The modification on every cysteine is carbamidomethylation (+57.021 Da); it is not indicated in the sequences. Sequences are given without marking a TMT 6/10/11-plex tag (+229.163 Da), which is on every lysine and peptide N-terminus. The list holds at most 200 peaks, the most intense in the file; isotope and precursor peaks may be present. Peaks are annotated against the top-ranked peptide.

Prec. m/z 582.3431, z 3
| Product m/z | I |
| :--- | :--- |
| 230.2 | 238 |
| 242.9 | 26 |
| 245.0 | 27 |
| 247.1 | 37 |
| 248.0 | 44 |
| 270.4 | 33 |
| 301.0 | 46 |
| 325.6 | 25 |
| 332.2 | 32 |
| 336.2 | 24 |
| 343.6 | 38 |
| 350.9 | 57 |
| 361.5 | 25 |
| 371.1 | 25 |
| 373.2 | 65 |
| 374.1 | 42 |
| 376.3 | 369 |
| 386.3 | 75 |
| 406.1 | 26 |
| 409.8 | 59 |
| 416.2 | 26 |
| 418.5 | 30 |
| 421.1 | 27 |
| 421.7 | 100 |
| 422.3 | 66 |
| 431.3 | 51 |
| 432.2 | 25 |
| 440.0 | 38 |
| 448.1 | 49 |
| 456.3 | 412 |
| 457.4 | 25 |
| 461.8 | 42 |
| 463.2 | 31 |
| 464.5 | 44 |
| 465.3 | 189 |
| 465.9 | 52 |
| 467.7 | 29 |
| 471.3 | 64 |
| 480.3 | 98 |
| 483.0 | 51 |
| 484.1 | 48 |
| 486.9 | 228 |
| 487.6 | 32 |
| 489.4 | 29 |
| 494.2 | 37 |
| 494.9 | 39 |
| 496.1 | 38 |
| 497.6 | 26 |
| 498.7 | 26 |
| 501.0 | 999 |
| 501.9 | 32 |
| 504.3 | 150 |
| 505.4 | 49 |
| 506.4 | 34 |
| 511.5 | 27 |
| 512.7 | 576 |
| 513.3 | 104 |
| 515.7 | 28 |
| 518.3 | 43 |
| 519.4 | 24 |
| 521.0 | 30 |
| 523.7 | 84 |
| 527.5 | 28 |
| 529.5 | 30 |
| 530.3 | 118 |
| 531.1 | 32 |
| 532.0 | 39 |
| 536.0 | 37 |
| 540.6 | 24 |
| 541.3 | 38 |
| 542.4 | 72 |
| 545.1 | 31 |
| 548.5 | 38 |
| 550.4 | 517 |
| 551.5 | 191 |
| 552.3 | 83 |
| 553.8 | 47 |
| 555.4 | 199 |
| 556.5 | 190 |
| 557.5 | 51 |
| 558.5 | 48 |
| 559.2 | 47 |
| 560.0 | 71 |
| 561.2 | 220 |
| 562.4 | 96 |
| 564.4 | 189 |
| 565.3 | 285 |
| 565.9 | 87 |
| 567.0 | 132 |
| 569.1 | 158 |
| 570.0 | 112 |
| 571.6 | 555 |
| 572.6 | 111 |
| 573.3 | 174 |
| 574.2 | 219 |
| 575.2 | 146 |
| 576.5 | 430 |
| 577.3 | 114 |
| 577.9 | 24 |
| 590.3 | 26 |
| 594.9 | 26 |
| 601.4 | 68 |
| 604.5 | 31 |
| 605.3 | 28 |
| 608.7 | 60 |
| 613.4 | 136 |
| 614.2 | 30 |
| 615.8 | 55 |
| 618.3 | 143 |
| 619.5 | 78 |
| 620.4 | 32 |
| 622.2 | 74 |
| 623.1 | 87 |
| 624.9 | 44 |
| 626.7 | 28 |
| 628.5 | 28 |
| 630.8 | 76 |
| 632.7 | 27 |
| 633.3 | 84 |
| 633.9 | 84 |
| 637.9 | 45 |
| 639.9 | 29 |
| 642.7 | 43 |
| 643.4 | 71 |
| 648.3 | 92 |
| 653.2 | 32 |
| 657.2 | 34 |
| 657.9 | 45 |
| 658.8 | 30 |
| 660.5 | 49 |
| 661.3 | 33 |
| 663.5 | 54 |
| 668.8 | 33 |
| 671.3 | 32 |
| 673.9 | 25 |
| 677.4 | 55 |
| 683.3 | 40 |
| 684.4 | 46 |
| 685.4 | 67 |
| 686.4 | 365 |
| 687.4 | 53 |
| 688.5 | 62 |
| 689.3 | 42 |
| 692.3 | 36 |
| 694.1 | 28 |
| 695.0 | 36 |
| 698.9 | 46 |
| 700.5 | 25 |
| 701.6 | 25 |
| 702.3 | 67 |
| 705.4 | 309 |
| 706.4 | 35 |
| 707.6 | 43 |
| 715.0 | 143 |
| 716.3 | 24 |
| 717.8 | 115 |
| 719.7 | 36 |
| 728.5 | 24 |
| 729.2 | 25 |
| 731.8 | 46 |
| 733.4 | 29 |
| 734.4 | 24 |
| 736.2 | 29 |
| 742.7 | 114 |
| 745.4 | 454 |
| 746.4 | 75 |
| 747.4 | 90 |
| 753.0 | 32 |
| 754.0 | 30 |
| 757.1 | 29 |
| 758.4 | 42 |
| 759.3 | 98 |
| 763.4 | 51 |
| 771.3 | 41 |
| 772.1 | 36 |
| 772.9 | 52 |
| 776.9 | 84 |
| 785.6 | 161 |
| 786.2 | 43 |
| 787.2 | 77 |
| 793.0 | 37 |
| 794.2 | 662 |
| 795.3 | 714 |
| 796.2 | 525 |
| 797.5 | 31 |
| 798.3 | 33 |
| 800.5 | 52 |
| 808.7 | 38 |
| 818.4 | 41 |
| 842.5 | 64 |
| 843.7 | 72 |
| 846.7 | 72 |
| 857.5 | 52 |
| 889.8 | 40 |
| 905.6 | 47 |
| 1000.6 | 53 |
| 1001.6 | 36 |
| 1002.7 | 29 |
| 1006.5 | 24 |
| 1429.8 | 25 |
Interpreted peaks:
y(4)	480.3
y(6) +PA	648.3
y(7) +P	745.4
y(11)^2+	686.4
y(12)^2+ +G	715.0
b(3) +SGG	431.3
b(4) +V	530.3
b(5) +I	643.4
b(6) +K	1000.6
b(6)^2+	501.0
b(9)^2+ +PPA	633.3
b(11)^2+ +MS	742.7
b(12)-18^2+	776.9
p-18^3+	576.5
b(4) M+1	531.1
y(7) M+1	746.4
b(6) M+1	1001.6
Sequence: SGGVIKPPAMSSR [high]
PTMs: only the fixed ones; Chemical formula: C70[13C]8H135N19[15N]2O21S; Calculated monoisotopic mass: 1744.0071 Da; Error: +0.2 ppm; Share of listed intensity explained: 18%; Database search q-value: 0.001; Protein: Dimethyladenosine transferase 2, mitochondrial (TFB2M, Q9H5Q4); Species: Homo sapiens; Measured neutral mass: 1744.007 Da; Order taken from the database: P8-A9, M10-S11, S12-R13

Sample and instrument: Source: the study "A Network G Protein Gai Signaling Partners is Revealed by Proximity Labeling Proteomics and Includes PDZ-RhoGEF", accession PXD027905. Organism: Homo sapiens. Proteins were cut into peptides with trypsin. Mass spectrometer Orbitrap Fusion, fragmentation CID. MS2 resolution: low (0.5 m/z tolerance).